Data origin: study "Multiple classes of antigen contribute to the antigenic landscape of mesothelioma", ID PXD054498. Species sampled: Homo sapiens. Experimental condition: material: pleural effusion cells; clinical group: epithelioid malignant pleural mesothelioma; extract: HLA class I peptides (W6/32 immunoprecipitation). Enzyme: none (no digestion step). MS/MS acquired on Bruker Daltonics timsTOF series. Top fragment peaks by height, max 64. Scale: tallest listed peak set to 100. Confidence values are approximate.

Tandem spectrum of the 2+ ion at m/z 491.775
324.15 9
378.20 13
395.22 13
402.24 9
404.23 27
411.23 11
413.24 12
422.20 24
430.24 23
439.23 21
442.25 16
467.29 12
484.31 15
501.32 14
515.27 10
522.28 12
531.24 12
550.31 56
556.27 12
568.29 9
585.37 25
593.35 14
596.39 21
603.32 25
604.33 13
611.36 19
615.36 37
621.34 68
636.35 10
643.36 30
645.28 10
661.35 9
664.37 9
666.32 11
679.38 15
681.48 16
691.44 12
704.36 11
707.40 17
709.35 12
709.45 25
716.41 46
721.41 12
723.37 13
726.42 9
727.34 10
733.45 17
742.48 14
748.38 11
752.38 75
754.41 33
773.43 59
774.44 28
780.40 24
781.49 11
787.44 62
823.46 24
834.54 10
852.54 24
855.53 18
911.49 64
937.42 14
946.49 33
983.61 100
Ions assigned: {"774.44": "y7", "911.49": "y8 +H", "422.20": "b4", "550.31": "b5 +K", "621.34": "b6 +A", "752.38": "b7 +M", "643.36": "y6-NH3", "603.32": "b6-H2O", "604.33": "b6-NH3", "593.35": "a6", "413.24": "int(NVKA)", "430.24": "int(VKAM)"}
Matches:
* AHNVKAMVL	99%
PTMs: none
Chemical formula: C43H75N13O11S
Theoretical neutral mass: 981.5430 Da
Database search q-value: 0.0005
Precursor neutral mass: 981.535 Da
Order not fixed by the main ion series: N3-V4, V8-L9